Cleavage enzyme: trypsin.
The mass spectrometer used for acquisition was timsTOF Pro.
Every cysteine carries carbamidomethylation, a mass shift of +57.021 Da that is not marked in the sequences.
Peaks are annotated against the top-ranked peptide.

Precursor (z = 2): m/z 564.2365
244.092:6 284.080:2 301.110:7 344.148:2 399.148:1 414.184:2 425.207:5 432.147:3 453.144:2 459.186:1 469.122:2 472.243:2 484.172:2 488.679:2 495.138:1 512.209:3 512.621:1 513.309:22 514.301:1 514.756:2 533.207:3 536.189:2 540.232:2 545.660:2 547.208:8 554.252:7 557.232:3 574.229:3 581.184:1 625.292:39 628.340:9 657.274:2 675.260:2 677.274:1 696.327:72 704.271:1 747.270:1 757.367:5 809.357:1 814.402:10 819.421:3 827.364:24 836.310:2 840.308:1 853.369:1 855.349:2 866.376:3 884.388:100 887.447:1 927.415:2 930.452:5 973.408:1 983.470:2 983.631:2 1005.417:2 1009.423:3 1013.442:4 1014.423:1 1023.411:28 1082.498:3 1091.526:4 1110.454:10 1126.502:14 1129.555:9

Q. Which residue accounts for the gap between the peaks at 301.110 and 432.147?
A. Gap: 131.037 | Match: methionine (M) | Residue mass: 131.040

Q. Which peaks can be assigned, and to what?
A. 244.092 [b2] | 284.080 [b3-NH3] | 301.110 [b3] | 414.184 [y7^2] | 425.207 [y3] | 432.147 [b4] | 554.252 [y4] | 574.229 [b6] | 625.292 [y5] | 696.327 [y6] | 809.357 [y7-H2O] | 827.364 [y7] | 866.376 [y8-H2O] | 884.388 [y8] | 1013.442 [y9]

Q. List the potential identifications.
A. NEGMAAEYSR
Match confidence: secure, 99%
Alternatives: none

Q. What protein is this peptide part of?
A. Sorting nexin MVP1 (PDIGIT_LOCUS14420, A0A9W4XWQ1), residues 368 to 377.

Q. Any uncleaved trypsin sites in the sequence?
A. Zero.

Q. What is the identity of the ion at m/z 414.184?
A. For m/z 414.184, the assignment is y7^2: the last 7 residues (MAAEYSR), charge 2+.